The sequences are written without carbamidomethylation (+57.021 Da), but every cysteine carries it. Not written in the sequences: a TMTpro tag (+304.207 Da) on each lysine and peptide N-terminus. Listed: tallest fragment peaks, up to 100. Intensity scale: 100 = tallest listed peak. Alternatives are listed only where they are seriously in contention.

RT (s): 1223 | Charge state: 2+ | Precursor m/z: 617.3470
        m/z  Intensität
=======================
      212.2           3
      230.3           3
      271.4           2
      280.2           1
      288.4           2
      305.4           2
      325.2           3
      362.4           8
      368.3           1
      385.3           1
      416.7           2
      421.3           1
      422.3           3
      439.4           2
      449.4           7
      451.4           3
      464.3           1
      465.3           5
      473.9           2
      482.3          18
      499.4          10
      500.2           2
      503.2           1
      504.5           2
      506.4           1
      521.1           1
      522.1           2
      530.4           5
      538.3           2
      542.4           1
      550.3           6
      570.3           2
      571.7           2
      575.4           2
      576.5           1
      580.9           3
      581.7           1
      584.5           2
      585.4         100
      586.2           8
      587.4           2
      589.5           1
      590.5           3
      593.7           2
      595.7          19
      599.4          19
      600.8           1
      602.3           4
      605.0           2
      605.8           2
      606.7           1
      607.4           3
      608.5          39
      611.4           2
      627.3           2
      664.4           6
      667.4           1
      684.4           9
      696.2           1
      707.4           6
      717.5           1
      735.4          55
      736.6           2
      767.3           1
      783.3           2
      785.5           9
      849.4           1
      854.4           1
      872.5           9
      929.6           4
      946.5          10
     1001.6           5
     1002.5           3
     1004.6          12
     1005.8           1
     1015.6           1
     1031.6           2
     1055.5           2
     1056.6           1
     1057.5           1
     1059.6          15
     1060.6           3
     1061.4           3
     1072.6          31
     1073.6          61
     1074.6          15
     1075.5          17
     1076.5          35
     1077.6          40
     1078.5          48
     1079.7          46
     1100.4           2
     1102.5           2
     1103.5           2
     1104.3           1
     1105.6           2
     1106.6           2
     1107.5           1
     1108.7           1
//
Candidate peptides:
  GSTGGAPNLR - 0.99
Modified residues: only the fixed ones; Molecular formula: C45[13C]7H89N15[15N]2O17; Mass error: -0.3 ppm; Explained intensity: 27%; Backbone bonds with an ion: 8 of 9; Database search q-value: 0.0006; From protein: Segment polarity protein dishevelled homolog DVL-2 (DVL2, O14641); Location: 650-659; Residues the ladder does not order: P7-N8
Fragment assignments: 735.4 is b6 | 608.5 is prec-H2O++ | 482.3 is y4-NH3 | 1059.6 is b9 | 499.4 is y4 | 946.5 is b8 | 684.4 is y7 | 785.5 is y8 | 872.5 is y9 | 449.4 is b2 | 707.4 is a6 | 664.4 is b5 | 550.3 is b3 | 929.6 is b8-NH3 | 1060.6 is b9 isotope | 607.4 is b4 | 736.6 is b6 isotope | 627.3 is y6 | 1031.6 is a9 | 500.2 is y4 isotope

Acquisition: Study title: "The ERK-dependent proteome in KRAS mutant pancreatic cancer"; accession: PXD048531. The origin of the sample is Homo sapiens. Urea lysis, reduction/alkylation, LysC/trypsin digestion, TMTpro 16-plex labelling, high-pH RP fractionation (24 proteome fractions; Fe-NTA then TiO2 phosphoenrichment), nanoLC C18 120 min on Orbitrap Fusion Lumos, SPS-MS3 for proteome, HCD MS2 for phosphoproteome. Sample details: material: cultured cells; health: pancreatic ductal adenocarcinoma (KRAS mutant); extract: total peptides (global proteome); multiplexed conditions: SCH772984 1 uM vs vehicle (DMSO), 1 h and 24 h; fraction: 15. For digestion, trypsin was used. Instrument: Orbitrap Fusion Lumos (fragmentation by CID). Fragment masses are of low resolution, good to about 0.5 m/z.